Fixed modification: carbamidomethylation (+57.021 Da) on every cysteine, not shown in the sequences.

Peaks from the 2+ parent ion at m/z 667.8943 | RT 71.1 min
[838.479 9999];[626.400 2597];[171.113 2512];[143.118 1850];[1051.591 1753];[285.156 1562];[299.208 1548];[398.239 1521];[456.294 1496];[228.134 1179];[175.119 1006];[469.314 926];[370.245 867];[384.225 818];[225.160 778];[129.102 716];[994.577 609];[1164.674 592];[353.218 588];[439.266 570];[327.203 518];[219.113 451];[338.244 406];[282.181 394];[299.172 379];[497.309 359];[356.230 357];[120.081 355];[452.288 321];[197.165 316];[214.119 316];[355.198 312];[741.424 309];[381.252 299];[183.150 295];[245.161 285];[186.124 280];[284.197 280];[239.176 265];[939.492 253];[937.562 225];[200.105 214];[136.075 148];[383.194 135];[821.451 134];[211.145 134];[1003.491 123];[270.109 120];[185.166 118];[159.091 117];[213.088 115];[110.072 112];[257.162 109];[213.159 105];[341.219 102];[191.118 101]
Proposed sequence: AVLGGVPDGIPLAR
Certainty: 0.99
Other candidates: none
Mods: none | Monoisotopic mass: 1333.7718 Da | Precursor error: +1.7 ppm | Share of listed intensity explained: 74% | Bond coverage: 9 of 13 | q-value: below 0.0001 | Observed mass: 1333.774 Da | Residues the ladder does not order: A1-V2, G9-I10, P11-A13
Labelled peaks: 143.118 [a(2)] | 171.113 [b(2)] | 175.119 [y(1)] | 183.150 [int IP-CO] | 185.166 [int VL-CO] | 211.145 [int IP] | 213.088 [int PD] | 213.159 [int VL] | 214.119 [int GGV] | 228.134 [int LGG] | 270.109 [int PDG] | 282.181 [int PLA] | 284.197 [b(3)] | 327.203 [int VLGG] | 341.219 [b(4)] | 370.245 [a(5)] | 381.252 [int GIPL] | 383.194 [int PDGI] | 398.239 [b(5)] | 439.266 [y(4)-NH3] | 456.294 [y(4)] | 469.314 [a(6)] | 497.309 [b(6)] | 626.400 [y(6)] | 741.424 [y(7)] | 821.451 [y(8)-NH3] | 838.479 [y(8)] | 994.577 [y(10)] | 1051.591 [y(11)] | 1164.674 [y(12)]

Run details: Sample from Microbacterium sp. Conditions of this sample: strain: HG3. Enzymatic digestion was performed using trypsin. Run on Q Exactive HF.